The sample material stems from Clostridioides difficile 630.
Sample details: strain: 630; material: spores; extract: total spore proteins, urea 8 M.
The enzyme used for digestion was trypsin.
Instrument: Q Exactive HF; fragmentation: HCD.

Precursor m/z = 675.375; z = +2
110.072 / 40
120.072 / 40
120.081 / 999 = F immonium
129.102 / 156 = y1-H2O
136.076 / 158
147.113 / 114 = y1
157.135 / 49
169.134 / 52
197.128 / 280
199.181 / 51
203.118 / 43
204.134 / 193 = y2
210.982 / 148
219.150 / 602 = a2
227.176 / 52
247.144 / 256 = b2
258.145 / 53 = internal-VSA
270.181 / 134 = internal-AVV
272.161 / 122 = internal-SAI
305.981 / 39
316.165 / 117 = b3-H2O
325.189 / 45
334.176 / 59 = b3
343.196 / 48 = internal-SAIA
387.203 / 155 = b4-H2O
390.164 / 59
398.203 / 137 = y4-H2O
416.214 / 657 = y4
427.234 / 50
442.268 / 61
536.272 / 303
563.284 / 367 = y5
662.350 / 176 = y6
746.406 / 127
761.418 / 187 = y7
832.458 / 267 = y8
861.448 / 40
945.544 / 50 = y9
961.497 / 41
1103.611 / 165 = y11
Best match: FVSAIAVVFPDGK
Certainty: confident, 99%
Mods: none; Calculated monoisotopic mass: 1348.7391 Da; Intensity explained: 75%; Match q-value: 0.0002; Precursor neutral mass: 1348.735 Da; Stretches of unproven order: F1-V2, P10-D11